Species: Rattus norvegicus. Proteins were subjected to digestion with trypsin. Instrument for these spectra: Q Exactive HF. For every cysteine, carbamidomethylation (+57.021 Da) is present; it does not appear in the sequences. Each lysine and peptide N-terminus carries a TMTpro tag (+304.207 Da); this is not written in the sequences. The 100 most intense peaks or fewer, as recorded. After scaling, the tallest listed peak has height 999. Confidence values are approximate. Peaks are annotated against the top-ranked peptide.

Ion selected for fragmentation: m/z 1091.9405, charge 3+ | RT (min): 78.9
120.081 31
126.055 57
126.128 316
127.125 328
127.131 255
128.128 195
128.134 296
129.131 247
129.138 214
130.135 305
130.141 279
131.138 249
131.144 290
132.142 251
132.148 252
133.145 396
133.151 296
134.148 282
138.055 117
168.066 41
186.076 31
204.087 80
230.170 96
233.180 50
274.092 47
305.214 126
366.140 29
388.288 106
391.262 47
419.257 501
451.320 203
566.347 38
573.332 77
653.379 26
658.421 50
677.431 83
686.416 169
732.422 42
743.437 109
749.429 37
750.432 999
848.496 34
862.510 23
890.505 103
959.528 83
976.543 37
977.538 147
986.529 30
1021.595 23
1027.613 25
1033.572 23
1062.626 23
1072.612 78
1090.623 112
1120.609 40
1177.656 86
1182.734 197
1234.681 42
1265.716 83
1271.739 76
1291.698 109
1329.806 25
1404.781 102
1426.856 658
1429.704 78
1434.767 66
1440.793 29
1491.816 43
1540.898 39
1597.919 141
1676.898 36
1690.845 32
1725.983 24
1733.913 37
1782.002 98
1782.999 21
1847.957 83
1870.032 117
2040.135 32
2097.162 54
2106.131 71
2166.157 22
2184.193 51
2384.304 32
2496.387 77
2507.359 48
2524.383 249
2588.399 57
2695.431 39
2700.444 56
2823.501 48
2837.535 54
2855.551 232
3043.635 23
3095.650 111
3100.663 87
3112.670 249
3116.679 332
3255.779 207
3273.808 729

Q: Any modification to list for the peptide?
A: No reportable modification.

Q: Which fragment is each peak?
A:
| m/z | ion |
|---|---|
| 750.43 | y4 |
| 3273.81 | precursor |
| 1426.86 | y7 |
| 419.26 | b1 |
| 133.15 | tag reporter |
| 127.13 | tag reporter |
| 126.13 | tag reporter |
| 130.14 | tag reporter |
| 128.13 | tag reporter |
| 133.15 | tag reporter |
| 131.14 | tag reporter |
| 134.15 | tag reporter |
| 130.14 | tag reporter |
| 127.13 | tag reporter |
| 132.15 | tag reporter |
| 132.14 | tag reporter |
| 2524.38 | b20 |
| 131.14 | tag reporter |
| 129.13 | tag reporter |
| 2855.55 | y23 |
| 129.14 | tag reporter |
| 451.32 | y1 |
| 1182.73 | y5 |
| 128.13 | tag reporter |
| 686.42 | b4 |
| 977.54 | b7 |
| 1597.92 | y9 |
| 305.21 | intact tag |
| 1870.03 | y12 |
| 1291.70 | b11 |
| 743.44 | b5 |
| 890.51 | b6 |
| 1404.78 | b12 |
| 1177.66 | b9 |
| 677.43 | internal PFK |
| 959.53 | b7-H2O |
| 1847.96 | b17 |
| 1072.61 | b8-H2O |
| 2496.39 | a20 |
| 573.33 | b3 |
| 2588.40 | y20 |
| 2097.16 | y15 |
| 2837.54 | y23-H2O |
| 2184.19 | y16 |
| 658.42 | a4 |
| 2823.50 | b23 |
| 2507.36 | b20-NH3 |
| 391.26 | a1 |
| 1491.82 | b13 |
| 1234.68 | b10 |
| 732.42 | y4-H2O |
| 1540.90 | y8 |
| 566.35 | y2 |
| 976.54 | internal PFKPSD |
| 1733.91 | b16 |
| 1676.90 | b15 |
| 2384.30 | y18 |
| 2040.14 | y14 |
| 120.08 | immonium F |
| 653.38 | y3 |
| 1329.81 | y6 |
| 1725.98 | y10 |
| 862.51 | a6 |

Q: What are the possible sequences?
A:
  NPGLGFSISGGISGQGNPFKPSDK | high, 99%

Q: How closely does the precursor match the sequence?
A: m/z calculated: 1091.9398. Resulting error: +0.7 ppm.

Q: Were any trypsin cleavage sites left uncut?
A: The peptide contains none.

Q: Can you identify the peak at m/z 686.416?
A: The ion at m/z 686.416 is b4, corresponding to the first 4 residues (NPGL), charge 1+.